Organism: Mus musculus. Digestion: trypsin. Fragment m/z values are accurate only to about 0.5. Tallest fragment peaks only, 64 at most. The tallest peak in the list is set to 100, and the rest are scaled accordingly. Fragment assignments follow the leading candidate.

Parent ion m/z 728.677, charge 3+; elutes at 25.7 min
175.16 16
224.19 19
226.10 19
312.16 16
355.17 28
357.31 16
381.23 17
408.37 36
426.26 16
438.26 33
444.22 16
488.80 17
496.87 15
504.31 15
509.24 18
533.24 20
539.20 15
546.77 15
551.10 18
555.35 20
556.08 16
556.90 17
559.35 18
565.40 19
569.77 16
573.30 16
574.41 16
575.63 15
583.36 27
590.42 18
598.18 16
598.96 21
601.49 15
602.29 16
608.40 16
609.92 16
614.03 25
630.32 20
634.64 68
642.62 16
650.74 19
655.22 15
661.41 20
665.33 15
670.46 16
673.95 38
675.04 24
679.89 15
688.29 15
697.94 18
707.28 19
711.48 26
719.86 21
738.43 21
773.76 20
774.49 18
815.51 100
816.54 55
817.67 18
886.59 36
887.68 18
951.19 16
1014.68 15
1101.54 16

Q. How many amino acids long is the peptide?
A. It has 23 residues.

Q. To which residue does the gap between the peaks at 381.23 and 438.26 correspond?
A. Observed difference: 57.03. Matching residue: glycine (G). Residue mass: 57.02.

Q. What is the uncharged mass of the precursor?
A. 2183.009 Da, where the mass equals 3 times (m/z − 1.00728).

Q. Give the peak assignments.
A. 175.16 y1 +R, 661.41 y6, 815.51 y8 +PG, 408.37 y8^2+, 886.59 y9 +A, 1014.68 y10 +Q, 1101.54 y11 +S, 673.95 y14^2+ +GST, 738.43 y15^2+ +E, 951.19 y20^2+, 634.64 y20^3+, 381.23 b4, 438.26 b5 +G, 509.24 b6 +A, 533.24 y5 or b12-H2O^2+, 602.29 y19^3+ or y12^2+, 816.54 y8 isotope, 887.68 y9 isotope

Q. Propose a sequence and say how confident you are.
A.
* (pyro)-QTAPGAEAEGSTSQAPGKTEGAR - very strong, 99%

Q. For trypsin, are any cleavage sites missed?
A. The peptide has 1, after K18.

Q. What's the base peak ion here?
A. m/z 815.51 is labelled y8, which refers to the last 8 residues (PGKTEGAR), charge 1+.

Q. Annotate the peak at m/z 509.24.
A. Assignment for m/z 509.24: b6, i.e. the first 6 residues (QTAPGA), charge 1+.